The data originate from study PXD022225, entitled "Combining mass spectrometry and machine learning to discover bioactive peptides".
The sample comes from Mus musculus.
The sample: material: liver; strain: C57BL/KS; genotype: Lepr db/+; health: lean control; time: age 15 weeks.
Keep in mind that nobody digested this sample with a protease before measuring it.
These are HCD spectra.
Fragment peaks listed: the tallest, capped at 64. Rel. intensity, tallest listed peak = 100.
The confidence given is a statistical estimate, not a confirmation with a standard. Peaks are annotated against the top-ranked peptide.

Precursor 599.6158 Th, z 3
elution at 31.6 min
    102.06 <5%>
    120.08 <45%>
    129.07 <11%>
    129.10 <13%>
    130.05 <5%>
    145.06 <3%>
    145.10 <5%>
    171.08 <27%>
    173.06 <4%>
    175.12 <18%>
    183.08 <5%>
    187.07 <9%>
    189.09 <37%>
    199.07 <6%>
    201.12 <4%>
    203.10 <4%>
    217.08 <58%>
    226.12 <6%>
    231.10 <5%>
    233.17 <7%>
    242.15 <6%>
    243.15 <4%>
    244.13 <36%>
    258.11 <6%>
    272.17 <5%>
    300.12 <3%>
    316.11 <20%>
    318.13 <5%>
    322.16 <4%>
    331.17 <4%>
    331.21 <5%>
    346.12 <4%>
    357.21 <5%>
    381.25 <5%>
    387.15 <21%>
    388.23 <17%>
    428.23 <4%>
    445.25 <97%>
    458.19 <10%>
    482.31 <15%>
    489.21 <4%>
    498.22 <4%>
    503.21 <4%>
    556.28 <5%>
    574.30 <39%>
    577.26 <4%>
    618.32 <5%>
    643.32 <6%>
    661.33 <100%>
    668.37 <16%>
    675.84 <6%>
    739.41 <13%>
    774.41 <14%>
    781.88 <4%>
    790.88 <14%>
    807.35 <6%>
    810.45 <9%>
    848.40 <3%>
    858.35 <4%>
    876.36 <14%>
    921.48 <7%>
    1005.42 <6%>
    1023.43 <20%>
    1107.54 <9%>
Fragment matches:
661.33  y7
445.25  y5
217.08  b2
120.08  Imm-F
574.30  y6
189.09  a2
244.13  internal DK
1023.43  b9
175.12  y1
388.23  y4
790.88  y15^2
774.41  y8
876.36  b8
187.07  internal GE
1107.54  y11
921.48  y9
1005.42  b9-H2O
199.07  b2-H2O
643.32  y7-H2O
675.84  y13^2
102.06  Imm-E
331.21  y3
556.28  y6-H2O
231.10  internal TE
618.32  y12^2
318.13  b3
346.12  internal DTE
201.12  internal LS
781.88  y15-H2O^2
428.23  y5-NH3
503.21  b9-H2O^2
331.17  y7^2
322.16  y7-H2O^2
858.35  b8-H2O
203.10  internal TE-CO
300.12  b3-H2O
848.40  y16^2
Likeliest peptide: TDTEDKGEFLSEGGGVR
P(correct): 99%
Other possibilities: none
Molecular formula: C74H117N21O31
Matched intensity: 72%
Bonds covered: 14 of 16
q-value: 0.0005
Residues the ladder does not order: G7-E8, G15-V16